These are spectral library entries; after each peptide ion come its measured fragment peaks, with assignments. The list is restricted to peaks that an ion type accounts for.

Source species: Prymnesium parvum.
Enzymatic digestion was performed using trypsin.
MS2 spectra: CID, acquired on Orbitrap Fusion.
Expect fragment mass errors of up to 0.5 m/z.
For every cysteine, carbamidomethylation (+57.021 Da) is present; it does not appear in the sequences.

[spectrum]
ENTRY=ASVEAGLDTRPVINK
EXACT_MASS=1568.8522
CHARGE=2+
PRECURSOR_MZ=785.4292
Product m/z | Abundance | assignment
--- | --- | ---
261.17 | 638 | y2
369.20 | 945 | b4-H2O
374.26 | 1000 | y3
387.11 | 810 | b4
458.18 | 555 | b5
497.30 | 1305 | b6-H2O
570.35 | 3808 | y5
592.36 | 1058 | y11^2+
610.26 | 620 | b7-H2O
656.83 | 1083 | y12^2+
706.47 | 1229 | y13^2+
725.34 | 544 | b8-H2O
726.44 | 1175 | y6
743.41 | 3630 | b8
776.32 | 2514 | prec-H2O^2+
827.54 | 9999 | y7
924.48 | 659 | y8-H2O
942.57 | 3593 | y8
1000.52 | 3952 | b10
1055.60 | 1141 | y9
1112.67 | 4968 | y10
1183.78 | 2416 | y11
1196.65 | 1914 | b12
1309.72 | 3679 | b13
1312.62 | 574 | y12
1423.76 | 1172 | b14
Probability: 99%